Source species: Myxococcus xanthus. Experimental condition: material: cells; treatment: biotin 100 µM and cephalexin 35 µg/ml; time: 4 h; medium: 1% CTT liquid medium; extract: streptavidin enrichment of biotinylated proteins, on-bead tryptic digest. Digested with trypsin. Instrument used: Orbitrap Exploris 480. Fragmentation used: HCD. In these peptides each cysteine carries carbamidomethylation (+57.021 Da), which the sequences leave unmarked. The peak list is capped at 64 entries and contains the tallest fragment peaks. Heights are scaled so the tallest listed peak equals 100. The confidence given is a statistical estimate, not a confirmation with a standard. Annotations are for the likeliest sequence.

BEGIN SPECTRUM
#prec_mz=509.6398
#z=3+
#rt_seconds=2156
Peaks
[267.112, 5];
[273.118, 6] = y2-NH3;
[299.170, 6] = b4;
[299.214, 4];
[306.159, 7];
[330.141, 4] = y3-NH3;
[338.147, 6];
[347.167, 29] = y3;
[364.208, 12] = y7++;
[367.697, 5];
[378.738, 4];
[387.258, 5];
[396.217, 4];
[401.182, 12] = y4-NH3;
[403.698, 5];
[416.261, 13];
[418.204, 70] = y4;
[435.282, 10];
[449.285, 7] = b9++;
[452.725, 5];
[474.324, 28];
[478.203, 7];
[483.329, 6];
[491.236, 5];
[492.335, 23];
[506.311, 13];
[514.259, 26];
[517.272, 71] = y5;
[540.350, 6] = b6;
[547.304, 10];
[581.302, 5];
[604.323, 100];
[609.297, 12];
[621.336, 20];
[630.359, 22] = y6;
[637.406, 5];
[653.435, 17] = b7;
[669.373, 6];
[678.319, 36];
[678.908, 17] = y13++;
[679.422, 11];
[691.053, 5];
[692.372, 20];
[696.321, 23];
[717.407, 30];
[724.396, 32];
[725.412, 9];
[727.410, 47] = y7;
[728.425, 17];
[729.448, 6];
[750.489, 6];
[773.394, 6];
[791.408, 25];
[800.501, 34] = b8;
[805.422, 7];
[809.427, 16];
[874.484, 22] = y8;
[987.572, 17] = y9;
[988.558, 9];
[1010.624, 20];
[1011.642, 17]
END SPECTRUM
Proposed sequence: GLGALKIFPLVAGDR
How sure: confident
Alternative assignments: none
Elemental formula: C71H119N19O18 | Monoisotopic mass: 1525.8980 Da | Error: -0.3 ppm | Explained intensity: 39% | Bond coverage: 9 of 14
Apparently also in the isolation window: EHASALSLLGMLQR (3+), giving b3 at 338.15, y3 at 416.26, y4 at 547.30, y5 at 604.32, b6 at 609.30, y6 at 717.41